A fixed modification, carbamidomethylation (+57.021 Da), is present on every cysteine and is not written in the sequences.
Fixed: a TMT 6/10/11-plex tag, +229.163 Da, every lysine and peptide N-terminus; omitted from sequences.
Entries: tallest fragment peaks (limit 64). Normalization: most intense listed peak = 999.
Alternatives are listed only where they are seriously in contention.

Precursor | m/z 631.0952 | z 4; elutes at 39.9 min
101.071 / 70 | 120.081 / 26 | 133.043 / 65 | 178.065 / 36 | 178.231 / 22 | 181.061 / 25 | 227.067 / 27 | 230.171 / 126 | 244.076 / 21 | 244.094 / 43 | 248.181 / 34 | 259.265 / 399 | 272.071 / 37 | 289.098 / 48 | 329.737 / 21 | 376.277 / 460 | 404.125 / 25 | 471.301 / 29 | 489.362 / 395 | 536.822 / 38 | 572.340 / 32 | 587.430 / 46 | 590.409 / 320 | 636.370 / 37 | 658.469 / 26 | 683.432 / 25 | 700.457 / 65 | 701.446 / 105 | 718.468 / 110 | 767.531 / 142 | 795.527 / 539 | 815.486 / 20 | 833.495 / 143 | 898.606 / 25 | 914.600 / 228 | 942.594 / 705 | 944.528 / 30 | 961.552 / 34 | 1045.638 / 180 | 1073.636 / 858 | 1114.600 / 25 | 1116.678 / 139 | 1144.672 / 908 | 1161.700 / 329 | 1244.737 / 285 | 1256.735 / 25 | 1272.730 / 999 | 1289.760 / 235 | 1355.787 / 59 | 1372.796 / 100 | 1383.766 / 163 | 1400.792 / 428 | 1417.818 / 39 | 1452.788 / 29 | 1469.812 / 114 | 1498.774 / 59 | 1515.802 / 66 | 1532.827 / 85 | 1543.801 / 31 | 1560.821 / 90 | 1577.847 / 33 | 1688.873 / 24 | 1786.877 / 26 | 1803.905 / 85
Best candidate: KAHFMAQQCQDQTLK
Certainty: 0.99
Other contenders: nothing close
Mods: only the fixed ones | Chemical formula: C101[13C]12H184N27[15N]3O30S2 | Monoisotopic mass: 2520.3550 Da | Precursor error: -1.3 ppm | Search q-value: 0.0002 | Protein match: Uncharacterized protein YuzM (yuzM, C0H3R1) | Position in protein: 35-49 | Species: Bacillus subtilis
Peak assignments: {"y1": 376.277, "y2": 489.362, "y3": 590.409, "y4": 718.468, "y5": 833.495, "y6": 961.552, "b1": 587.430, "b2": 658.469, "b2^2+": 329.737, "b3": 795.527, "b4": 942.594, "b5": 1073.636, "b6": 1144.672, "b7": 1272.730, "b8": 1400.792, "b9": 1560.821, "b10": 1688.873, "b11": 1803.905, "y4-H2O": 700.457, "y4-NH3": 701.446, "y5-H2O": 815.486, "y6-NH3": 944.528, "b8-NH3": 1383.766, "b9-NH3": 1543.801, "b11-NH3": 1786.877, "a3": 767.531, "a4": 914.600, "a5": 1045.638, "a6": 1116.678, "a7": 1244.737, "a8": 1372.796, "a9": 1532.827, "internal QD": 244.094, "internal QC": 289.098, "internal CQD": 404.125, "immonium Q": 101.071, "immonium F": 120.081, "immonium C(cam)": 133.043, "whole tag": 230.171}

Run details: Organism: Bacillus subtilis PY79. The sample: strain: PY79; material: mature spores; extract: high pH reversed-phase peptide fraction; fraction: 7. The proteins had been digested by trypsin. The experiment used Orbitrap Fusion as its mass spectrometer.